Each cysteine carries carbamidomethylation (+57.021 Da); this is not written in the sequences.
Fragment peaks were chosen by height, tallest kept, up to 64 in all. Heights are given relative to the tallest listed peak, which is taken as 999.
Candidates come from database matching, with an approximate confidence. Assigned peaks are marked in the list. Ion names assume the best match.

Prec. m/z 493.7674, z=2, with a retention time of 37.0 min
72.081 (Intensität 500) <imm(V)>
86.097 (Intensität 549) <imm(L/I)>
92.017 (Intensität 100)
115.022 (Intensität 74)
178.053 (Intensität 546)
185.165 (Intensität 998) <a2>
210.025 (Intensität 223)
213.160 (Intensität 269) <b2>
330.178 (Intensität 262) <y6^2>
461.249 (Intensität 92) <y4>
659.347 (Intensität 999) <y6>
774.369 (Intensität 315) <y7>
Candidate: VIDPTTGQR (confidence 80%)

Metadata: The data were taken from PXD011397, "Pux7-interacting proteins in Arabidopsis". organism=Arabidopsis thaliana. Liquid-grown seedlings; GFP-Trap immunoprecipitation, glycine elution; urea denaturation, reduction, chloroacetamide alkylation, trypsin digestion, C18 tip desalting; nanoLC C18 2 h gradient, Q Exactive Plus positive ESI, data-dependent top-10 HCD. Experimental condition: material: seedlings; medium: liquid GM medium; extract: GFP-Trap pull-down eluate. Enzymatic digestion was performed using trypsin. Which fragmentation method? HCD.